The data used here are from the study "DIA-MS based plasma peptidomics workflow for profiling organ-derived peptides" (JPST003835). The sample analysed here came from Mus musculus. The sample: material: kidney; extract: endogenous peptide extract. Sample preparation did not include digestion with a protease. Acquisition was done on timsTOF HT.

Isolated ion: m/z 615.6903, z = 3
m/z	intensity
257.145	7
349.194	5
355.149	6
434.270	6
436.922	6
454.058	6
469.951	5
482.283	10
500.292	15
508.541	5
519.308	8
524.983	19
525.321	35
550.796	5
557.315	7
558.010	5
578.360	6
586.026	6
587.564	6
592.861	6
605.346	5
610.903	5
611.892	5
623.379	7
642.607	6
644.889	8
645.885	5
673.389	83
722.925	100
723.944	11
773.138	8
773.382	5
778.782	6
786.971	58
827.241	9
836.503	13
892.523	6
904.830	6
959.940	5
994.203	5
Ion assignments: b(4)-H2O at 482.28; b(4) at 500.29; y(15)(3+) at 524.98; y(15)(3+) isotope at 525.32; b(5) at 557.32; y(16)(3+) at 558.01; y(13)(2+) at 673.39; y(14)(2+) at 722.93; y(15)(2+) at 786.97; y(16)(2+) at 836.50
Putative IDs:
1) [+42.0106]-MVKVGVNGFGRIGRLVT: 90%
Precursor error: +2.0 ppm | Neutral mass: 1844.049 Da | Residues the ladder does not order: V6-T17